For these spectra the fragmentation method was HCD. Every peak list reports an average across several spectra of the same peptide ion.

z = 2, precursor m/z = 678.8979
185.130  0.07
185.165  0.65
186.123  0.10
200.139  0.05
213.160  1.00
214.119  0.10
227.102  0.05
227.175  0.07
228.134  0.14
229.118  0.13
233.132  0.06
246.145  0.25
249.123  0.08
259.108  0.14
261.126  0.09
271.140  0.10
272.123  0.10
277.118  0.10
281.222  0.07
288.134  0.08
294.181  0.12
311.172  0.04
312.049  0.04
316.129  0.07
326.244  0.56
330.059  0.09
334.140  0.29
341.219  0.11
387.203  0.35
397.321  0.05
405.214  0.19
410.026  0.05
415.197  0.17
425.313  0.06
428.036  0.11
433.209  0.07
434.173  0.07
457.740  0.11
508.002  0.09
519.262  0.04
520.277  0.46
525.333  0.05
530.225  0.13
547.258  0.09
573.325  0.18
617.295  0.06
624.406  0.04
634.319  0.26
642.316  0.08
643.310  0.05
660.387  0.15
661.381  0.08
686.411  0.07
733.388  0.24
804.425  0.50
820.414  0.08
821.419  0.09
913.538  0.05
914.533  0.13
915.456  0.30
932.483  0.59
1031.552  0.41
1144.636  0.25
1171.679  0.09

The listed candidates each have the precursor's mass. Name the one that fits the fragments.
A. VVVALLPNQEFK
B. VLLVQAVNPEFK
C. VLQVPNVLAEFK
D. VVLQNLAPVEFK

Candidate B, VLLVQAVNPEFK. Matched b and y fragment ions: 1 for A, 12 for B, 4 for C and 1 for D.

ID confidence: very strong
Peak identities: 185.17 is a2; 186.12 is int(VN-CO); 200.14 is int(VQ-CO); 213.16 is b2; 214.12 is int(VN); 227.10 is int(PE); 227.18 is int(LL); 228.13 is int(VQ); 249.12 is int(EF-CO); 259.11 is int(EF-H2O); 277.12 is int(EF); 294.18 is y2; 311.17 is int(VNP); 326.24 is b3; 341.22 is int(LVQ); 397.32 is a4; 405.21 is y3-H2O; 425.31 is b4; 457.74 is y8-H2O²⁺; 520.28 is y4; 617.30 is y5-NH3; 624.41 is b6; 634.32 is y5; 733.39 is y6; 804.43 is y7; 915.46 is y8-NH3; 932.48 is y8; 1031.55 is y9; 1144.64 is y10